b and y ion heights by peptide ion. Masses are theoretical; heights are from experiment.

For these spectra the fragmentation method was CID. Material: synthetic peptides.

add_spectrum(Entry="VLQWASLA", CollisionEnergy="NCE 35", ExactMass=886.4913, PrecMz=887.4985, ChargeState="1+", productMz=[341.218,527.298,547.287,598.335,675.346,685.367,798.451], i=[2,4,6,20,4,17,100], ion=["b3","b4","y5","b5","y6","b6","b7"])

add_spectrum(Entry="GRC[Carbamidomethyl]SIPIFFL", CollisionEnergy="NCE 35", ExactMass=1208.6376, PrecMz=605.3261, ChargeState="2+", productMz=[279.170,392.710,426.239,461.193,466.245,539.323,539.779,574.277,576.815,636.376,784.413,931.482,1078.550], i=[18,1,11,1,8,7,100,66,5,63,22,32,3], ion=["y2","b7^2+","y3","b4","b8^2+","y4","b9^2+","b5","y9^2+","y5","b7","b8","b9"])

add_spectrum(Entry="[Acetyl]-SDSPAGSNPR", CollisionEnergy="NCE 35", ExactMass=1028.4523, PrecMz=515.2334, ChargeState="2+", productMz=[175.119,245.077,272.172,332.109,349.683,386.215,393.199,429.162,450.712,473.247,500.199,530.268,557.220,601.305,644.252,698.358,758.295,785.390,855.348], i=[4,3,40,39,86,31,25,6,15,13,31,42,15,14,28,100,13,3,2], ion=["y1","b2","y2","b3","y7^2+","y3","y8^2+","b4","y9^2+","y4","b5","y5","b6","y6","b7","y7","b8","y8","b9"])

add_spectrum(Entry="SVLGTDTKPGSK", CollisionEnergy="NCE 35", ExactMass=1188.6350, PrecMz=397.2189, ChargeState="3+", productMz=[187.108,300.192,309.184,388.219,445.733,502.275], i=[15,2,5,1,18,100], ion=["b2","b3","y6^2+","y4","y9^2+","y10^2+"])

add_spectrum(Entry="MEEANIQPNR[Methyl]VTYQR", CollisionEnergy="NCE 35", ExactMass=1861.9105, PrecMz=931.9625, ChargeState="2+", productMz=[261.090,303.178,390.133,461.170,466.241,475.762,524.288,567.289,575.213,588.318,599.288,644.860,648.822,666.357,688.297,699.346,701.881,737.400,780.877,801.921,816.356,836.474,866.442,1047.569,1175.628,1197.568,1288.712,1296.636,1397.684,1560.748,1688.806], i=[1,3,7,4,3,2,9,15,5,5,1,8,3,17,11,2,2,90,3,100,5,4,5,7,2,8,1,6,6,2,18], ion=["b2","y2","b3","b4","y3","y7^2+","y8^2+","y4","b5","y9^2+","b10^2+","y10^2+","b11^2+","y5","b6","b12^2+","y11^2+","y12^2+","b13^2+","y13^2+","b7","y6","y14^2+","y8","y9","b10","y10","b11","b12","b13","b14"])

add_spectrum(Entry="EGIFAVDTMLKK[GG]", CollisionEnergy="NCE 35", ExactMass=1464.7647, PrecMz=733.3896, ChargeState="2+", productMz=[261.156,300.155,389.251,447.224,474.763,502.335,510.281,518.261,583.816,603.315,617.329,633.375,640.358,668.868,732.356,833.404,849.450,948.518,964.444,1019.555,1077.529,1166.624,1205.623], i=[31,10,48,4,5,42,5,18,39,8,21,35,23,15,1,12,100,71,19,39,21,23,14], ion=["y1","b3","y2","b4","y7^2+","y3","y8^2+","b5","y9^2+","b11^2+","b6","y4","y10^2+","y11^2+","b7","b8","y6","y7","b9","y8","b10","y9","b11"])

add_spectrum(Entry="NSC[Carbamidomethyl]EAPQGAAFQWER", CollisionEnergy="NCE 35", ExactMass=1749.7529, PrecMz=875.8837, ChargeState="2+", productMz=[304.162,362.113,490.241,491.155,562.193,595.291,618.299,630.810,765.368,775.346,787.304,818.862,836.405,844.325,907.442,915.362,964.464,986.400,1092.522,1133.468,1189.575,1260.612,1261.527,1389.655,1447.606,1576.649], i=[2,3,12,6,14,4,10,3,18,12,5,6,21,3,5,8,15,9,3,6,100,21,17,4,3,4], ion=["y2","b3","y3","b4","b5","y10^2+","y4","y11^2+","y5","y13^2+","b7","y14^2+","y6","b8","y7","b9","y8","b10","y9","b11","y10","y11","b12","y12","b13","b14"])

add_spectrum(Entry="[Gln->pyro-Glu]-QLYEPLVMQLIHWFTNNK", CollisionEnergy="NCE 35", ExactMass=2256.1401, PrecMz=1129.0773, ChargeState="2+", productMz=[375.199,388.187,476.246,517.229,586.814,614.282,623.315,650.844,716.364,724.884,727.366,765.898,809.394,817.924,822.440,826.435,870.966,891.458,935.488,941.982,946.453,957.475,999.003,1017.019,1056.025,1059.537,1073.561,1085.534,1172.621,1198.618,1300.680,1311.702,1431.720,1448.761,1530.789,1634.840,1643.873,1740.925,1781.908,1882.956,1996.999], i=[6,6,13,8,6,22,17,3,3,3,32,13,40,3,3,43,100,3,12,6,58,10,20,23,8,32,41,57,18,26,17,4,67,21,15,12,2,7,17,7,4], ion=["y3","b3","y4","b4","y9^2+","b5","y5","y10^2+","y11^2+","b12^2+","b6","y12^2+","y6","b13^2+","y13^2+","b7","y14^2+","b14^2+","y15^2+","b15^2+","y7","b8","b16^2+","y16^2+","b17^2+","y8","y17^2+","b9","y9","b10","y10","b11","y11","b12","y12","b13","y13","y14","b14","b15","b16"])

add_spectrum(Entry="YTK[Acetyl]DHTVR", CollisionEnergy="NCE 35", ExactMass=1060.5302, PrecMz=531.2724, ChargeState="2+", productMz=[175.119,256.651,265.118,274.187,275.629,375.235,399.217,435.224,449.741,512.294,550.251,627.321,687.310,788.357,797.426,887.426,898.474], i=[17,2,13,15,2,37,100,13,94,70,21,69,21,12,84,18,7], ion=["y1","y4^2+","b2","y2","b4^2+","y3","y6^2+","b3","y7^2+","y4","b4","y5","b5","b6","y6","b7","y7"])

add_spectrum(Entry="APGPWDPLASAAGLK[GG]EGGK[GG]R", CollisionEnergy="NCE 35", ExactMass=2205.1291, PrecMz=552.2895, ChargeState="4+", productMz=[237.643,266.154,301.498,330.675,381.879,405.558,417.257,434.569,451.744,458.248,474.278,495.943,508.286,509.251,528.294,531.300,536.797,566.636,572.315,607.834,624.278,651.350,660.342,661.013,678.013,680.020,686.868,712.371,721.330,743.410,791.937,834.414,905.452,992.484,1063.521], i=[1,1,1,1,4,6,1,36,5,25,4,2,13,10,14,10,65,1,76,39,14,59,6,3,19,5,100,1,26,2,2,27,15,3,1], ion=["y3^2+","y4^2+","y6^3+","y5^2+","y9^3+","y10^3+","y2","y11^3+","y6^2+","y12^3+","y3","y13^3+","y7^2+","b5","y14^3+","y4","y8^2+","y15^3+","y9^2+","y10^2+","b6","y11^2+","y5","y17^3+","b19^3+","y18^3+","y12^2+","y19^3+","b7","y13^2+","y14^2+","b8","b9","b10","b11"])

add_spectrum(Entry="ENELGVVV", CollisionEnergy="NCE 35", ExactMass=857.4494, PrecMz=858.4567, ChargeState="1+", productMz=[373.245,486.329,543.241,615.371,642.309,741.378], i=[4,14,7,4,100,75], ion=["y4","y5","b5","y6","b6","b7"])

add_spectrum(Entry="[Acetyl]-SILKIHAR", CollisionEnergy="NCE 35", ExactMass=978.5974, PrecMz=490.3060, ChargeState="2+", productMz=[175.119,243.134,246.156,312.701,356.218,367.732,369.243,383.215,403.250,425.785,484.313,496.299,597.397,624.394,734.456,737.478,805.493,850.562], i=[15,29,13,17,23,3,32,59,3,28,4,80,20,100,9,26,13,2], ion=["y1","b2","y2","y5^2+","b3","b6^2+","y6^2+","y3","b7^2+","y7^2+","b4","y4","b5","y5","b6","y6","b7","y7"])

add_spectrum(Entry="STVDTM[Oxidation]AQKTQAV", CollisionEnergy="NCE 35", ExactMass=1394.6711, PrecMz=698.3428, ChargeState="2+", productMz=[317.182,403.182,418.230,504.230,540.255,546.325,604.285,639.803,651.265,654.827,674.383,722.303,745.420,850.361,892.456,978.456,993.503,1079.504,1108.530,1207.562], i=[2,3,7,3,9,24,66,100,5,2,7,4,8,14,4,19,4,10,5,8], ion=["y3","b4","y4","b5","b10^2+","y5","b11^2+","b12^2+","b6","y12^2+","y6","b7","y7","b8","y8","b9","y9","b10","y10","b11"])

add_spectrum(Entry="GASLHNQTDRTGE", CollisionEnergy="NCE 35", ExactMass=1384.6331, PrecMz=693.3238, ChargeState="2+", productMz=[216.098,403.686,462.231,462.712,466.241,529.237,540.763,577.258,580.284,585.779,591.286,619.797,629.295,664.813,678.305,708.342,806.364,809.390,920.407,924.417,1057.466,1080.518,1170.550,1257.582], i=[3,3,44,10,38,92,38,25,21,37,30,47,47,7,36,11,26,7,100,28,47,4,4,1], ion=["b3","y7^2+","y4","b9^2+","b5","y9^2+","b10^2+","y5","b6","y10^2+","b11^2+","b12^2+","y11^2+","y12^2+","y6","b7","y7","b8","y8","b9","y9","b10","y10","y11"])